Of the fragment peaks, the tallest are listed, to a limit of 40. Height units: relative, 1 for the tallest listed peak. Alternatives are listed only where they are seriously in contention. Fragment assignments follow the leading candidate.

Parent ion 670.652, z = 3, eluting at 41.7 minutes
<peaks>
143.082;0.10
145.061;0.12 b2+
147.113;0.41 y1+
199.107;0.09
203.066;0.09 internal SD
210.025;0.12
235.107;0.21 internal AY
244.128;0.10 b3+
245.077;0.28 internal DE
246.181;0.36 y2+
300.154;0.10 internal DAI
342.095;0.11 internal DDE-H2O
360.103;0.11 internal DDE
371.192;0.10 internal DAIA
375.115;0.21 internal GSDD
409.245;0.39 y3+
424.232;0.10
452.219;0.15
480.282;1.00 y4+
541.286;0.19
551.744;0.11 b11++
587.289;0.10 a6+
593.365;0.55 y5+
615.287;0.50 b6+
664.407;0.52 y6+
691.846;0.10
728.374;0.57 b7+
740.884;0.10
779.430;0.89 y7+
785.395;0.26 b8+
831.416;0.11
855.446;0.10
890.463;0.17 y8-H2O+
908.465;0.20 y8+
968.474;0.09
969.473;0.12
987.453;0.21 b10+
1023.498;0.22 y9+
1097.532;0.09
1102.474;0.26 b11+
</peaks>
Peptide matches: {"SGVAHYLGSDDEDAIAYVK": "confident"}
Bonds covered: 14 of 18
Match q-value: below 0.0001
Measured neutral mass: 2008.934 Da

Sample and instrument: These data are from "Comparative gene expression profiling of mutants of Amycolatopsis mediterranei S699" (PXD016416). Species: Amycolatopsis mediterranei S699. Sample conditions: material: cells. The proteins underwent trypsin digestion. The data come from Q Exactive.